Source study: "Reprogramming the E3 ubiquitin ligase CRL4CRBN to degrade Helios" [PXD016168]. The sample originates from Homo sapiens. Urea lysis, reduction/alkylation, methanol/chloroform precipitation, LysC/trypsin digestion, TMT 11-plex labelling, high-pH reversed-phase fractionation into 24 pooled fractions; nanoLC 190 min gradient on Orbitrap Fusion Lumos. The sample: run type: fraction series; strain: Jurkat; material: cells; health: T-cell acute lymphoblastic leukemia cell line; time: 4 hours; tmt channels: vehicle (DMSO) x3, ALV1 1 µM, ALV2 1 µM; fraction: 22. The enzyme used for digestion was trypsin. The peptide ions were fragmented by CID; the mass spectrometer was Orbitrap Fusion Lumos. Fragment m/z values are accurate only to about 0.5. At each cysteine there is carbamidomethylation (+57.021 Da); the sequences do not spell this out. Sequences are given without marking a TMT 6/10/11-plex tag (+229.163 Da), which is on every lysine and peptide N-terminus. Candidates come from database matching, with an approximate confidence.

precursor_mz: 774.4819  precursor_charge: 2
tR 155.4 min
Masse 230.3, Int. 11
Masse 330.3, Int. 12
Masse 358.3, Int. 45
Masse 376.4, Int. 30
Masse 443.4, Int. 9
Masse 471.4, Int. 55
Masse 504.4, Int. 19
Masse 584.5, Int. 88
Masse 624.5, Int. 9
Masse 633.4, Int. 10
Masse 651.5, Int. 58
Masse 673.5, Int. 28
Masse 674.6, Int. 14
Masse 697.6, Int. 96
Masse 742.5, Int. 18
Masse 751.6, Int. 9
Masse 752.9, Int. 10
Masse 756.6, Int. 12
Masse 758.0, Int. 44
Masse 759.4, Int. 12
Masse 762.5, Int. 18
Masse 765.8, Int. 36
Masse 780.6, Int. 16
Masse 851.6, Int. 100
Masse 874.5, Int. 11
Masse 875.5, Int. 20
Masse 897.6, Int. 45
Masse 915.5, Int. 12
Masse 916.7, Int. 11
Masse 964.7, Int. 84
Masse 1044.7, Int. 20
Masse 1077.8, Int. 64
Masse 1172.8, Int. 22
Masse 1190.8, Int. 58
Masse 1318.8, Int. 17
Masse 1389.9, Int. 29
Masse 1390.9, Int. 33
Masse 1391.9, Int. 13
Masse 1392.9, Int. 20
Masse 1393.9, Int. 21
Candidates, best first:
* QLLIAEFQK, probability 0.99
Mods: only the fixed ones
Elemental formula: C67[13C]8H124N14[15N]2O18
Calculated mass: 1546.9489 Da
Mass error: +0.3 ppm
Share of listed intensity explained: 72%
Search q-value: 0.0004
Protein: Histone deacetylase 9 (HDAC9, Q9UKV0)
Position in protein: 62-70
Precursor neutral mass: 1546.949 Da
Peak labels: 376.4 is y1, 504.4 is y2, 651.5 is y3, 780.6 is y4, 851.6 is y5, 964.7 is y6, 1077.8 is y7, 1190.8 is y8, 358.3 is b1, 471.4 is b2, 584.5 is b3, 697.6 is b4, 897.6 is b6, 1044.7 is b7, 1172.8 is b8, 633.4 is y3-H2O, 762.5 is y4-H2O, 751.6 is b5-NH3, 330.3 is a1, 443.4 is a2, 765.8 is precursor-H2O²⁺